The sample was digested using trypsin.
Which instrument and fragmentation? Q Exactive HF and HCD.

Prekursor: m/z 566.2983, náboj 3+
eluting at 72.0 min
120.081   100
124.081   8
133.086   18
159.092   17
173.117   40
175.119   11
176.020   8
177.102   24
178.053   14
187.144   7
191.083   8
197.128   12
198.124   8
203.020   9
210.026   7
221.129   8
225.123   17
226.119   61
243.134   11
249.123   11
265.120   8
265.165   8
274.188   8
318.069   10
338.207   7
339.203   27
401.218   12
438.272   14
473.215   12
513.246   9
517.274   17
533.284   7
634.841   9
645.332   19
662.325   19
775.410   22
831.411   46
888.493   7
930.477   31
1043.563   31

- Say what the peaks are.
  * 175.119 = y(1) +R
* 274.188 = y(2) +V
* 517.274 = y(4) +NE
* 645.332 = y(5) +Q
* 831.411 = y(6) +W
* 930.477 = y(7) +V
* 1043.563 = y(8) +I
* 634.841 = y(10)(2+) +PQ
* 225.123 = b(2) +[-17.0265]-QL
* 265.120 = b(3)-NH3
* 197.128 = a(2)
* 198.124 = PQ-CO internal
* 226.119 = PQ internal
* 339.203 = PQI internal
* 438.272 = PQIV internal
* 120.081 = imm. F
* 159.092 = imm. W

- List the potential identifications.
  #1 [-17.0265]-QLGFPQIVWQNEVR - 99%

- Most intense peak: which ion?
  Ion imm. F is the peak at m/z 120.081: the immonium ion of phenylalanine.